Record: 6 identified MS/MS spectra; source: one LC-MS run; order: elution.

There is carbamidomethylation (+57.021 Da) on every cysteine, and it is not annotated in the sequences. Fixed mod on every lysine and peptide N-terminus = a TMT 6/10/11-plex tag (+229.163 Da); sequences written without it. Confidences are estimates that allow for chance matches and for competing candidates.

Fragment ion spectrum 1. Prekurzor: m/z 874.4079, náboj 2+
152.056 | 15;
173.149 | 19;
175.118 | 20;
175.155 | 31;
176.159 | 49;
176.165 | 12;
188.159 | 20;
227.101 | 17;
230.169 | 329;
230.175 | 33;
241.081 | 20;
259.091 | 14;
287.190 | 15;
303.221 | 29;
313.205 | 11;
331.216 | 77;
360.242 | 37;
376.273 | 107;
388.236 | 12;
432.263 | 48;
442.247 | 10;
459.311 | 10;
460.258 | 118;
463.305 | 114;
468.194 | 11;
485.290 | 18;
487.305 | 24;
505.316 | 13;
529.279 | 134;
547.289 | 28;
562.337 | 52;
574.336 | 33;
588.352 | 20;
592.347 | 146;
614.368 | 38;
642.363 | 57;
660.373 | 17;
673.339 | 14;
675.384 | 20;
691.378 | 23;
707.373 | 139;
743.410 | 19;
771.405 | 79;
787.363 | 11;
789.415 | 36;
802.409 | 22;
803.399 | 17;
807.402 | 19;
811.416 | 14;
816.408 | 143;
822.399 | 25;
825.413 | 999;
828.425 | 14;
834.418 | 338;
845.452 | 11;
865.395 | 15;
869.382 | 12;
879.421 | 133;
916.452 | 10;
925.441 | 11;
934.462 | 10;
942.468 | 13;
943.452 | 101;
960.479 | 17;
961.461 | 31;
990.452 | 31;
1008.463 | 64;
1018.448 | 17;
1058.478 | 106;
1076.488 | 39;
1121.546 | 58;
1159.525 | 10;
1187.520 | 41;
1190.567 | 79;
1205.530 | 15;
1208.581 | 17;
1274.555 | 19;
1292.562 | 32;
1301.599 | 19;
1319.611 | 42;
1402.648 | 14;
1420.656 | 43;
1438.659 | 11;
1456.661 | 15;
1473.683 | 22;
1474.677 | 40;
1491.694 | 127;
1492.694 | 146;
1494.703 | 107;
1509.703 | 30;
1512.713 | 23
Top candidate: TES(ph)LEGDDESK
ID confidence: almost certain, 99%
Cleavages seen: 10 of 10
Fragment ions: 230.169 whole tag, 303.221 a1, 331.216 b1, 376.273 y1, 432.263 a2, 442.247 b2-H2O, 460.258 b2, 463.305 y2, 529.279 b3-H3PO4, 574.336 y3-H2O, 592.347 y3, 642.363 b4-H3PO4, 707.373 y4, 771.405 b5-H3PO4, 822.399 y5, 825.413 precursor-H3PO4++, 828.425 b6-H3PO4, 865.395 precursor-H2O++, 869.382 b5, 879.421 y6, 943.452 b7-H3PO4, 990.452 y7-H2O, 1008.463 y7, 1058.478 b8-H3PO4, 1121.546 y8, 1187.520 b9-H3PO4, 1190.567 y9-H3PO4, 1274.555 b10-H3PO4, 1319.611 y10-H3PO4

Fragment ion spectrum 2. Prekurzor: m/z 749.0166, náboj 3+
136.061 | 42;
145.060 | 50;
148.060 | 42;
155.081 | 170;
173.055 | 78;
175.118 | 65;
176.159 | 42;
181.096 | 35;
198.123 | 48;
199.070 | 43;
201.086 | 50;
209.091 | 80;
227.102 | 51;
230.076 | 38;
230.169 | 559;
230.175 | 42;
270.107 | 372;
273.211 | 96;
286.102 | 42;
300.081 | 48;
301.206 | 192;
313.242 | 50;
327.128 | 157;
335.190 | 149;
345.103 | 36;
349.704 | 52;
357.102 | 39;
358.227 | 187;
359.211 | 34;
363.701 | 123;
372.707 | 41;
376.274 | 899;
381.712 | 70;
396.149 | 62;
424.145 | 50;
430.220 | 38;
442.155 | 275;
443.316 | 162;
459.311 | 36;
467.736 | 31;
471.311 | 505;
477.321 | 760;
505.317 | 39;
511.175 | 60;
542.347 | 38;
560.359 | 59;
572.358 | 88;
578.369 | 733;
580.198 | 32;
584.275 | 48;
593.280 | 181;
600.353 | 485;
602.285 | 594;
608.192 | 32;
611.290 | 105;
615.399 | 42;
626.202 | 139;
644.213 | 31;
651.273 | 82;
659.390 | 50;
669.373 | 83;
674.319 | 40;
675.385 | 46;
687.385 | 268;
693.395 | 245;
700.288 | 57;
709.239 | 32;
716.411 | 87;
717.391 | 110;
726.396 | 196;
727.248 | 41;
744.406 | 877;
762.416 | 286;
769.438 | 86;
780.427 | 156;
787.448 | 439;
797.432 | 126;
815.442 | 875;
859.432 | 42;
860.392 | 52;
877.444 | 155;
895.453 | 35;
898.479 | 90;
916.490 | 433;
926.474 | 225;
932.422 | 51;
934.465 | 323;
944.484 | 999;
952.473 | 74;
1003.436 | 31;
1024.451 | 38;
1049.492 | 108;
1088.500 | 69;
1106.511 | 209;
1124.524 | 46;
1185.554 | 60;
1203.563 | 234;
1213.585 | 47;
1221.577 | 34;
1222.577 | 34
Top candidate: AGLESGAEPGDGDS(ph)DTTK
ID confidence: almost certain, 99%
Cleavages seen: 14 of 17
Fragment ions: 145.060 internal SG, 155.081 internal PG, 173.055 internal GD, 201.086 internal AE, 209.091 internal EP-H2O, 227.102 internal EP, 230.076 internal GDG, 230.169 whole tag, 270.107 internal PGD, 273.211 a1, 301.206 b1, 327.128 internal PGDG, 345.103 internal GDGD, 358.227 b2, 376.274 y1, 381.712 y5-H3PO4++, 442.155 internal PGDGD, 443.316 a3, 459.311 y2-H2O, 467.736 y7-H3PO4++, 471.311 b3, 477.321 y2, 560.359 y3-H2O, 572.358 a4, 578.369 y3, 600.353 b4, 602.285 y10-H3PO4++, 651.273 y10++, 659.390 a5, 669.373 b5-H2O, 675.385 y4-H2O, 687.385 b5, 693.395 y4, 716.411 a6, 726.396 b6-H2O, 744.406 b6, 762.416 y5-H3PO4, 787.448 a7, 797.432 b7-H2O, 815.442 b7, 860.392 y5, 877.444 y6-H3PO4, 916.490 a8, 926.474 b8-H2O, 934.465 y7-H3PO4, 944.484 b8, 1049.492 y8-H3PO4, 1106.511 y9-H3PO4, 1203.563 y10-H3PO4, 1213.585 b11

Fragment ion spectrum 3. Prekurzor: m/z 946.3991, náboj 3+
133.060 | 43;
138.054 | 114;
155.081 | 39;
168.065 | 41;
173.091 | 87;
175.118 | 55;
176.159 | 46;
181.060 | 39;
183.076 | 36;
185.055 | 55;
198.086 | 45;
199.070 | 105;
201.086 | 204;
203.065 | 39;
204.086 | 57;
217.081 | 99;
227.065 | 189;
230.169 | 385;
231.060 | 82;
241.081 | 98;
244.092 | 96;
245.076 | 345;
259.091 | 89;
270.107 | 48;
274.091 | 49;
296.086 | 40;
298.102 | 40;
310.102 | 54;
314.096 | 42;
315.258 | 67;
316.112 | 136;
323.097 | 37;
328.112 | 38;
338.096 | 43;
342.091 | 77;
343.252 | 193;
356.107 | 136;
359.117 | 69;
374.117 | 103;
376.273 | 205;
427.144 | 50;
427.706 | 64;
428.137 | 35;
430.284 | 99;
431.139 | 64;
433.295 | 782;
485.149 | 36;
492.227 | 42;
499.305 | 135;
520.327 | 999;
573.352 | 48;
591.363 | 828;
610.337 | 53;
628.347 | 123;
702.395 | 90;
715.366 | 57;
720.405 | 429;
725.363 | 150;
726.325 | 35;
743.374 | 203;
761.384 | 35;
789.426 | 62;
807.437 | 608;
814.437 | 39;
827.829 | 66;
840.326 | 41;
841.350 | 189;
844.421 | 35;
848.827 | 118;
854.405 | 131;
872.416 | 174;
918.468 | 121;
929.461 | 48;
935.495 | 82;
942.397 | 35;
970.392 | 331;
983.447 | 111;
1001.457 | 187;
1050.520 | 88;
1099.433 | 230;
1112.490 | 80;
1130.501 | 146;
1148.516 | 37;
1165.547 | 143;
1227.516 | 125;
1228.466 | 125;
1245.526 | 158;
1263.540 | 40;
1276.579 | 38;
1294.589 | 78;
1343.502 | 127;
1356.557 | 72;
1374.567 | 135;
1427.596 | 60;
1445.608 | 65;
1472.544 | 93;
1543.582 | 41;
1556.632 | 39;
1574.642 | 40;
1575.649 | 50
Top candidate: LSS(ph)EDEEEDEAEDDQSEASGK
ID confidence: highly likely, 95%
Cleavages seen: 19 of 20
Fragment ions: 173.091 internal EA-CO, 183.076 internal EA-H2O, 199.070 internal SE-H2O, 201.086 internal EA, 203.065 internal DD-CO, 217.081 internal SE, 227.065 internal ED-H2O, 230.169 whole tag, 231.060 internal DD, 241.081 internal EE-H2O, 244.092 internal DQ, 245.076 internal ED, 259.091 internal EE, 298.102 internal DEA-H2O, 315.258 a1, 316.112 internal DEA, 343.252 b1, 356.107 internal EDE-H2O, 359.117 internal DDQ, 374.117 internal EDE, 376.273 y1, 430.284 b2, 431.139 internal AEDD, 433.295 y2, 499.305 b3-H3PO4, 520.327 y3, 573.352 y4-H2O, 591.363 y4, 628.347 b4-H3PO4, 702.395 y5-H2O, 720.405 y5, 726.325 b4, 743.374 b5-H3PO4, 789.426 y6-H2O, 807.437 y6, 841.350 b5, 872.416 b6-H3PO4, 918.468 y7-NH3, 935.495 y7, 942.397 a6, 970.392 b6, 1001.457 b7-H3PO4, 1050.520 y8, 1099.433 b7, 1130.501 b8-H3PO4, 1148.516 y9-NH3, 1165.547 y9, 1228.466 b8, 1245.526 b9-H3PO4, 1276.579 y10-H2O, 1294.589 y10, 1343.502 b9, 1374.567 b10-H3PO4, 1445.608 b11-H3PO4, 1472.544 b10, 1543.582 b11, 1574.642 b12-H3PO4, 1575.649 b12-H3PO4 isotope

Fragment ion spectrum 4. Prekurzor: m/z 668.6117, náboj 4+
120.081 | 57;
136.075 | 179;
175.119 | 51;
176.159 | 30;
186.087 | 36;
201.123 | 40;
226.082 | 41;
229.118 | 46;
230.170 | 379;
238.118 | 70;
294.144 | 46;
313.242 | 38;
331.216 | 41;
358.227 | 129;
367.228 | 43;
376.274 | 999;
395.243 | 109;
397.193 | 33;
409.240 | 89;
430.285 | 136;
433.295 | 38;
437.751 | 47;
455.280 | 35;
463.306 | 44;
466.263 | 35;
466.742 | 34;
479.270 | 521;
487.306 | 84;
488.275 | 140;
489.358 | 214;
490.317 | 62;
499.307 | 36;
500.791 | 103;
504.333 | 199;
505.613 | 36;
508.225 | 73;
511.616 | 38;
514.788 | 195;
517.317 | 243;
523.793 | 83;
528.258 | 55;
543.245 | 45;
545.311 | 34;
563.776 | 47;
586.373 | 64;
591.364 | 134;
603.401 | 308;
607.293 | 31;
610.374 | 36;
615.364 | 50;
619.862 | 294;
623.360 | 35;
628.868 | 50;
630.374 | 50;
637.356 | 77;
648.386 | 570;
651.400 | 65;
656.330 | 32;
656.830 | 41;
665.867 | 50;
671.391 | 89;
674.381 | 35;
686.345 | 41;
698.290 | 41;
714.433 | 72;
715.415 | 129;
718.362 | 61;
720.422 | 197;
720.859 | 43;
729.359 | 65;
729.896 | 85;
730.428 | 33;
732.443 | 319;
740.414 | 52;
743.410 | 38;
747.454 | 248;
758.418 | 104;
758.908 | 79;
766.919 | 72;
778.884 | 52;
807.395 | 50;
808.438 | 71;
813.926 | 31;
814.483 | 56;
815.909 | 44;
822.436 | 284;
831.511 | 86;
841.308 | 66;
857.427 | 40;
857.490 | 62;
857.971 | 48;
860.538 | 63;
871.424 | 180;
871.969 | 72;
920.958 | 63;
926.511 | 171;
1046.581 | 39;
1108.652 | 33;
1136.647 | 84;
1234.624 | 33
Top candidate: TVSPGSVS(ph)PIHGQGQVVENLK
ID confidence: almost certain, 99%
Cleavages seen: 16 of 20
Fragment ions: 186.087 internal GQ, 201.123 internal VE-CO, 229.118 internal VE, 230.170 whole tag, 331.216 b1, 376.274 y1, 430.285 b2, 489.358 y2, 499.307 b3-H2O, 517.317 b3, 586.373 y3-NH3, 603.401 y3, 637.356 b11-H3PO4++, 665.867 b12-H3PO4++, 671.391 b5, 686.345 b11++, 714.433 y4-H2O, 715.415 y4-NH3, 729.896 b13-H3PO4++, 730.428 a6, 732.443 y4, 740.414 b6-H2O, 758.418 b6, 778.884 b13++, 807.395 b14++, 814.483 y5-NH3, 822.436 b15-H3PO4++, 831.511 y5, 857.490 b7, 871.424 b15++, 871.969 b16-H3PO4++, 920.958 b16++, 926.511 b8-H3PO4, 1136.647 b10-H3PO4, 1234.624 b10

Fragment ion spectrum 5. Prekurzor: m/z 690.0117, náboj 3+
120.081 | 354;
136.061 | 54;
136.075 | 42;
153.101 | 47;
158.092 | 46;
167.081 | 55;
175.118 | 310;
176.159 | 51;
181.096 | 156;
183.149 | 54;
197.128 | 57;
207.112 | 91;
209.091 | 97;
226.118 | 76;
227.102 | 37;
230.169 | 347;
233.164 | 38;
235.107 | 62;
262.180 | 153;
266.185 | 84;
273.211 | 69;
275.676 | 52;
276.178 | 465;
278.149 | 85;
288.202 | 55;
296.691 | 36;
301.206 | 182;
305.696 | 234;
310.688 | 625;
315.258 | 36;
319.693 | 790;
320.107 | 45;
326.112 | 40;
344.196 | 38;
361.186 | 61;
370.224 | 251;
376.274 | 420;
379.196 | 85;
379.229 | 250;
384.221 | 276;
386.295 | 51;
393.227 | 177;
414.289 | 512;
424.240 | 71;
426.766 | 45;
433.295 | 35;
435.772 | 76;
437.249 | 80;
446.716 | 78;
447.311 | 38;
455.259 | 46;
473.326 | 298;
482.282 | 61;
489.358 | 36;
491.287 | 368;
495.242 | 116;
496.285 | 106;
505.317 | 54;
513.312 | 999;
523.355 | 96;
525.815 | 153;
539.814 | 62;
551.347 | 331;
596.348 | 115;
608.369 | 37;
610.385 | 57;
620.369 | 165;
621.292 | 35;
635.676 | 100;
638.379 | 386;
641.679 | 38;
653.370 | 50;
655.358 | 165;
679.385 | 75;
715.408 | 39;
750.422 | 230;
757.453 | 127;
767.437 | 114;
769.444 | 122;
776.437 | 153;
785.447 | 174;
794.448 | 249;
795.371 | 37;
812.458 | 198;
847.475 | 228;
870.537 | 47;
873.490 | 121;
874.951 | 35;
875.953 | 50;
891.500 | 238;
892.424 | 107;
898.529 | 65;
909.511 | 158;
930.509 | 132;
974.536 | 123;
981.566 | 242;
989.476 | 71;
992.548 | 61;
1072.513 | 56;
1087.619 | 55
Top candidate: ALHSFIT(ph)PPTT(ph)PQLR
ID confidence: highly likely, 95%
Cleavages seen: 12 of 14
Fragment ions: 120.081 immonium F, 158.092 y1-NH3, 175.118 y1, 207.112 internal SF-CO, 226.118 internal PQ, 230.169 whole tag, 235.107 internal SF, 273.211 a1, 276.178 b3++, 288.202 y2, 301.206 b1, 310.688 b4-H2O++, 319.693 b4++, 384.221 b5-H2O++, 386.295 a2, 393.227 b5++, 414.289 b2, 446.716 y7++, 491.287 b7-H3PO4++, 495.242 y8++, 496.285 y4-NH3, 513.312 y4, 523.355 a3, 539.814 b8-H3PO4++, 551.347 b3, 596.348 y5-H3PO4, 610.385 a4, 620.369 b4-H2O, 638.379 b4, 757.453 a5, 767.437 b5-H2O, 785.447 b5, 794.448 y7-H3PO4, 795.371 y6, 870.537 a6, 891.500 y8-H3PO4, 892.424 y7, 898.529 b6, 981.566 b7-H3PO4, 989.476 y8, 1072.513 y9-H3PO4

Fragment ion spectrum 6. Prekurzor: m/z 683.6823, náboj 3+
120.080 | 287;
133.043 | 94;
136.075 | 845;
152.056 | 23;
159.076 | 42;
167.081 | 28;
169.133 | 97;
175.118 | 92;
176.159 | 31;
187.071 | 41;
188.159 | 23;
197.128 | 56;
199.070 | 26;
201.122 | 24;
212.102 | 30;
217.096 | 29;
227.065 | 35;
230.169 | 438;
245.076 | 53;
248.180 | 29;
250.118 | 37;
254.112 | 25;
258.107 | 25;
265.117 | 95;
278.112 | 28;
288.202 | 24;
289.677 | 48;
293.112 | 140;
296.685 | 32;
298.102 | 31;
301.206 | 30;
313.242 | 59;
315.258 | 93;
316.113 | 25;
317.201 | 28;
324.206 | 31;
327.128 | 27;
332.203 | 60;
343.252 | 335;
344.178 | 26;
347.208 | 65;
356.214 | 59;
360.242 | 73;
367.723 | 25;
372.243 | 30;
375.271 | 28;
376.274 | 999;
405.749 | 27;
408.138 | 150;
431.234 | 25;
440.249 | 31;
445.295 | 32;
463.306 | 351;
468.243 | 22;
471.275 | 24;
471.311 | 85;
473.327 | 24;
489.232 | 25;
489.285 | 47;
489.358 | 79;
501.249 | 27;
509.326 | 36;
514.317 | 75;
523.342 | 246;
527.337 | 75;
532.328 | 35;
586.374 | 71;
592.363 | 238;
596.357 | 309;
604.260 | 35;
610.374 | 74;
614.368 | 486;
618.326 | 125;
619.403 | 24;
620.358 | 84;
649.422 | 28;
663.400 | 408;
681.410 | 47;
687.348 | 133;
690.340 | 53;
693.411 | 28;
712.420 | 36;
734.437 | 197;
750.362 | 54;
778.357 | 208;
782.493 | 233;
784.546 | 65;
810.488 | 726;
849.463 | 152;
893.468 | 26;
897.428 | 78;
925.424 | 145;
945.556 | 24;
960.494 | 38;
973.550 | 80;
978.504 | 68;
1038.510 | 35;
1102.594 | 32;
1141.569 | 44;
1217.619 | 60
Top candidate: LPSSPVYEDAAS(ph)FK
ID confidence: almost certain, 99%
Cleavages seen: 10 of 13
Fragment ions: 120.080 immonium F, 136.075 immonium Y, 159.076 internal DA-CO, 169.133 internal PV-CO, 187.071 internal DA, 197.128 internal PV, 227.065 internal ED-H2O, 230.169 whole tag, 245.076 internal ED, 258.107 internal DAA, 265.117 internal YE-CO, 293.112 internal YE, 296.685 y3-H3PO4++, 298.102 internal EDA-H2O, 315.258 a1, 316.113 internal EDA, 332.203 y4-H3PO4++, 343.252 b1, 367.723 y5-H3PO4++, 376.274 y1, 408.138 internal YED, 468.243 internal PSSPV, 489.232 internal PVYE, 509.326 b3-H2O, 523.342 y2, 527.337 b3, 586.374 a4, 592.363 y3-H3PO4, 596.357 b4-H2O, 604.260 internal PVYED, 614.368 b4, 663.400 y4-H3PO4, 690.340 y3, 693.411 b5-H2O, 734.437 y5-H3PO4, 782.493 a6, 810.488 b6, 849.463 y6-H3PO4, 945.556 a7, 973.550 b7, 978.504 y7-H3PO4, 1102.594 b8, 1141.569 y8-H3PO4, 1217.619 b9

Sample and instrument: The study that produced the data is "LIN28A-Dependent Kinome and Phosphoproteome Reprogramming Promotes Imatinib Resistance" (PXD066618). The sample analysed here came from Homo sapiens. Conditions of this sample: material: cells; medium: IMDM with GlutaMAX and 10% fetal bovine serum; extract: pSer/pThr phosphopeptides (Ti4+-IMAC). Enzyme: trypsin. Data were collected with HCD fragmentation on Q Exactive Plus.